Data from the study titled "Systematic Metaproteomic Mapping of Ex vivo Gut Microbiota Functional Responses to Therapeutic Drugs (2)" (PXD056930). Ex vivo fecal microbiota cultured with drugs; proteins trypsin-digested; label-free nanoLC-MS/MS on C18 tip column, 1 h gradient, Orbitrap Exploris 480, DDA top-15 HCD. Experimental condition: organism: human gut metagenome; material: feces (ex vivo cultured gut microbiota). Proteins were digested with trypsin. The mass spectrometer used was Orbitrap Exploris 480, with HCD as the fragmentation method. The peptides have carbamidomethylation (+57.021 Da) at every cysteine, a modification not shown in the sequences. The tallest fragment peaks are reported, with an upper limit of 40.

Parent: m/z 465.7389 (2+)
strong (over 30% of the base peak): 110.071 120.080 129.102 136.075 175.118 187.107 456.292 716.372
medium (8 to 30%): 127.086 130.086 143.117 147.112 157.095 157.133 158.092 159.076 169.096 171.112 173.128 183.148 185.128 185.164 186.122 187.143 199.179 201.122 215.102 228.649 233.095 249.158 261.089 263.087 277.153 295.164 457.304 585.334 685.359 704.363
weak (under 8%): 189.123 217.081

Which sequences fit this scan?
- DVMEPIAR, near certain

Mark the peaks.
y1-NH3 = 158.092; y1 = 175.118; a2 = 187.107; b2 = 215.102; y4^2+ = 228.649; y4 = 456.292; y5 = 585.334; y6 = 716.372

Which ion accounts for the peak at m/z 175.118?
m/z 175.118 is y1: the last residue (R), charge 1+.

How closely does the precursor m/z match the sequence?
The calculated m/z is 465.7393, so the error is -0.9 ppm.

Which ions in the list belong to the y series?
y1, y4, y5 and y6.

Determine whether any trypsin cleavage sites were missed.
No.